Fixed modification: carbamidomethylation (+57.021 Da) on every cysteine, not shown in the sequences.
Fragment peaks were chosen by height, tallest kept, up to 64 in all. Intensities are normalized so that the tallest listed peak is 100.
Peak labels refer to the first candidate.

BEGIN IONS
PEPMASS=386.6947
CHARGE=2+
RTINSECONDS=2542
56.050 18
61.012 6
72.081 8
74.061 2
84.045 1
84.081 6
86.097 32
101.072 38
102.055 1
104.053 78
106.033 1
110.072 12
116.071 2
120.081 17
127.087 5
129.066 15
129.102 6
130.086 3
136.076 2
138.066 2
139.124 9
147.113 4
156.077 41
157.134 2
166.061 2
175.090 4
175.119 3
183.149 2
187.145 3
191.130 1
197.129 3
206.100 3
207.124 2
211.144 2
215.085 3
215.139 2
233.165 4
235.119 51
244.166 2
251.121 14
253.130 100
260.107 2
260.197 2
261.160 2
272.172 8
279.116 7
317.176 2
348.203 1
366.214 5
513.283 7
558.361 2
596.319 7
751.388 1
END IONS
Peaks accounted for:
imm(L/I) 86.10
a2 101.07
imm(M) 104.05
imm(H) 110.07
imm(F) 120.08
b2 129.07
y1-H2O 138.07
y1 156.08
IP-CO internal 183.15
IP internal 211.14
FI-CO internal 233.17
y2-H2O 235.12
MF-CO internal 251.12
y2 253.13
b3 260.11
FI internal 261.16
MF internal 279.12
y3-H2O 348.20
y3 366.21
y4 513.28
Putative peptide: GAMFIPH
Certainty: 95%
Mods: none; Mass error: +1.4 ppm; Intensity explained: 78%; Bond coverage: 5 of 6; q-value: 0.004; Order not fixed by the main ion series: G1-A2

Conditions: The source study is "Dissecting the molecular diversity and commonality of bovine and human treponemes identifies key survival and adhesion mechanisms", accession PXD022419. Sample conditions: organism: Treponema phagedenis; material: cell pellet. The proteins had been digested by trypsin. Which instrument? Q Exactive.